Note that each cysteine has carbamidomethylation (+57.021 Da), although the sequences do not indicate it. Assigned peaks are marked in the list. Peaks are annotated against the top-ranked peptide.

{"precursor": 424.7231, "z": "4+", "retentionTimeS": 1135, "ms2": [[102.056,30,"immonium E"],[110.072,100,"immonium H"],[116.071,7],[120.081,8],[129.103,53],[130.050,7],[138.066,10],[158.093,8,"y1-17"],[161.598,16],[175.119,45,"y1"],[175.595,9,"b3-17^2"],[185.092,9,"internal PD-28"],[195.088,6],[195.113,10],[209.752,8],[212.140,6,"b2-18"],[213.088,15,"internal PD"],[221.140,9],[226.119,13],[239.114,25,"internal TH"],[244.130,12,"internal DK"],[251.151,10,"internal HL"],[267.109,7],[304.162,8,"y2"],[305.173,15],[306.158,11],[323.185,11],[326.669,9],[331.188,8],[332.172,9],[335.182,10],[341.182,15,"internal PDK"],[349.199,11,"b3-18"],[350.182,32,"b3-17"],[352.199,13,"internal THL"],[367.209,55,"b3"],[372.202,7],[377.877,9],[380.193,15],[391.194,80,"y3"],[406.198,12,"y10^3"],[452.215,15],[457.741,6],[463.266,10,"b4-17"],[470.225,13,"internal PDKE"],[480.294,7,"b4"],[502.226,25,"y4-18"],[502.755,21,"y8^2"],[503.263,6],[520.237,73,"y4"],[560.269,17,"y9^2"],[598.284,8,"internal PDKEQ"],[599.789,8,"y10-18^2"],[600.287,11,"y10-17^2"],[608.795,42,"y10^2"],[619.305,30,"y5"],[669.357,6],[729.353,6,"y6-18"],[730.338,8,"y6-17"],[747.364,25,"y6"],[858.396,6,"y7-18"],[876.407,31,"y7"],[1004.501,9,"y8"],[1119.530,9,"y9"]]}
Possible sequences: {"KTHLPDKEQVESER": "confident"}
Molecular formula: C71H118N22O26
Precursor error: +2.7 ppm
Explained intensity: 75%
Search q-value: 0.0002
From protein: Thymosin beta (BOX15_Mlig018236g1, A0A267EH22)
Neutral mass: 1694.863 Da
Order not fixed by the main ion series: K1-H3

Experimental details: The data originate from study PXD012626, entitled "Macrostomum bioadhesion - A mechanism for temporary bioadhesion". Species: Macrostomum lignano. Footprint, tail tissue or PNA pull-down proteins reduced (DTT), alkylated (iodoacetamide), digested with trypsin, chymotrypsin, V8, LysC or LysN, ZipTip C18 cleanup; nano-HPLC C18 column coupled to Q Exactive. Sample details: strain: DV1; material: tail tissue; extract: deglycosylated. Protein cleavage by Lys-N. Mass spectrometer: Q Exactive. Fragmentation method: HCD.